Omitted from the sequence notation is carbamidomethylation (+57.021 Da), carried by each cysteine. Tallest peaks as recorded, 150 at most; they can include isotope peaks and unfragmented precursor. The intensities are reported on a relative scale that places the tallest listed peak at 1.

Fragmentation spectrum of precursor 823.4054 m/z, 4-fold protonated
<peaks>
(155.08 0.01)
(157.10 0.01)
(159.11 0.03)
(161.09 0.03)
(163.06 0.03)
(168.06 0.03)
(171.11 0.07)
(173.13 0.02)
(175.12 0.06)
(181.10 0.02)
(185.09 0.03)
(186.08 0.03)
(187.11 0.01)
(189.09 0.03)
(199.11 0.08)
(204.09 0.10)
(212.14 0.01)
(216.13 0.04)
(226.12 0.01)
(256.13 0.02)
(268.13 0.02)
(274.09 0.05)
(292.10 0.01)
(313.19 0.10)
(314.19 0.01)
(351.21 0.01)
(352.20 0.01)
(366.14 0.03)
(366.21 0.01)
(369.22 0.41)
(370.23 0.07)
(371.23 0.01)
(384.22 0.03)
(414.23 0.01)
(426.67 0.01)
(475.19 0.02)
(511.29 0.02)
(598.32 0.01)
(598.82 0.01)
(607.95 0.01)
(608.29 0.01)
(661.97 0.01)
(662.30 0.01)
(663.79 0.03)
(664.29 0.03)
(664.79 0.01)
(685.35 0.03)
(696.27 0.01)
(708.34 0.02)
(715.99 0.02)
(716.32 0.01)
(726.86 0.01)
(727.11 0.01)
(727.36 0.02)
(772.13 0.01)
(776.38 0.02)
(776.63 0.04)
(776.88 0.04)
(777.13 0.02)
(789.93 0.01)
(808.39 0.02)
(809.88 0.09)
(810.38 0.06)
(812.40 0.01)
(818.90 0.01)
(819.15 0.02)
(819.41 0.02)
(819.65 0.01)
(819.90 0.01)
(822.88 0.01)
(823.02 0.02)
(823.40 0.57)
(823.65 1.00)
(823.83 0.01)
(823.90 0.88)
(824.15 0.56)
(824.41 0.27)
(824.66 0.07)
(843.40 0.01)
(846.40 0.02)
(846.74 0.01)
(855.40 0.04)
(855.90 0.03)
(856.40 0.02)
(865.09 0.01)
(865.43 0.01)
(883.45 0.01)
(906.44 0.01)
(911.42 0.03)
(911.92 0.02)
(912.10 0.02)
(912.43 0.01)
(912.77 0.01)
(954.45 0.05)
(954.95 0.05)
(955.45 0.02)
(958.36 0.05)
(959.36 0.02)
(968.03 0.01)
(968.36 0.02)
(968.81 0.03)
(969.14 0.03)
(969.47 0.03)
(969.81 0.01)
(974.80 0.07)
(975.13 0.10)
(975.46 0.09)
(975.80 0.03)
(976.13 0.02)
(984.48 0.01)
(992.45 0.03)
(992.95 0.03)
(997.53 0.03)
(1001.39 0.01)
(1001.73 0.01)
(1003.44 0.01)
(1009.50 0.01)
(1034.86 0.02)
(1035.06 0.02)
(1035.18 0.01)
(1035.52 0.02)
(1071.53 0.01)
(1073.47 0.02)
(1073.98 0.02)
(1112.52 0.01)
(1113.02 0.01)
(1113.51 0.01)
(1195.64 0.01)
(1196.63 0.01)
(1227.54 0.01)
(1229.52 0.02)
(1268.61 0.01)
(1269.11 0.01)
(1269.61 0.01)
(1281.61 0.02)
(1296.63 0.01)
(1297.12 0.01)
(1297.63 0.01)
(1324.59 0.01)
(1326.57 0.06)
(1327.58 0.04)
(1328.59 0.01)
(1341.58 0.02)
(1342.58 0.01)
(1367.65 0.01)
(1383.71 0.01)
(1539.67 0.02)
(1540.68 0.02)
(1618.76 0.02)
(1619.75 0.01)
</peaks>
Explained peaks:
175.12 → y1 +R
369.22 → y3 +PP
843.40 → y7
1229.52 → y10 +PEC
1326.57 → y11 +P
663.79 → y11 2+
855.40 → y15 2+
954.45 → y17 2+ +PT
708.34 → y19 3+ +SK
1296.63 → y24 2+
968.81 → y27 3+ +PSK
776.38 → y29 4+ +PT
189.09 → b2 +ST
883.45 → b9
1071.53 → b11 +ST
1383.71 → b14 +PSK
974.80 → b28 3+
351.21 → y3-H2O
352.20 → y3-NH3
846.40 → y15-H2O 2+
268.13 → b3-H2O
161.09 → a2
818.90 → parent-H2O 4+
819.15 → parent-NH3 4+
823.40 → parent 4+
256.13 → int TPG
313.19 → int PSK
384.22 → int PGTK
414.23 → int TPSK
511.29 → int PTPSK
696.27 → int PPECPD
314.19 → int PSK M+1
370.23 → y3 M+1
371.23 → y3 M+2
664.29 → y11 2+ M+1
664.79 → y11 2+ M+2
776.63 → y29 4+ M+1
776.88 → y29 4+ M+2
777.13 → y29 4+ M+3
819.41 → parent-NH3 4+ M+1
819.65 → parent-NH3 4+ M+2
819.90 → parent-NH3 4+ M+3
823.65 → parent 4+ M+1
823.90 → parent 4+ M+2
824.15 → parent 4+ M+3
855.90 → y15 2+ M+1
856.40 → y15 2+ M+2
954.95 → y17 2+ M+1
955.45 → y17 2+ M+2
969.14 → y27 3+ M+1
969.47 → y27 3+ M+2
969.81 → y27 3+ M+3
975.13 → b28 3+ M+1
975.46 → b28 3+ M+2
975.80 → b28 3+ M+3
1297.12 → y24 2+ M+1
1297.63 → y24 2+ M+2
1327.58 → y11 M+1
1328.59 → y11 M+2
Sequence: STPTPSKPSSTPSKPTPGTKPPECPDFDPPR
Confidence: confident
PTMs: only the fixed ones; Elemental formula: C143H224N38O49S; Monoisotopic mass: 3289.5925 Da; Precursor mass error: -0.0 ppm; Intensity explained: 70%

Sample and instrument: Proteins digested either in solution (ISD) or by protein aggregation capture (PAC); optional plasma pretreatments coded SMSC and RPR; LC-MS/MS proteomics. The peptides result from digestion with trypsin. Fragmentation used: HCD.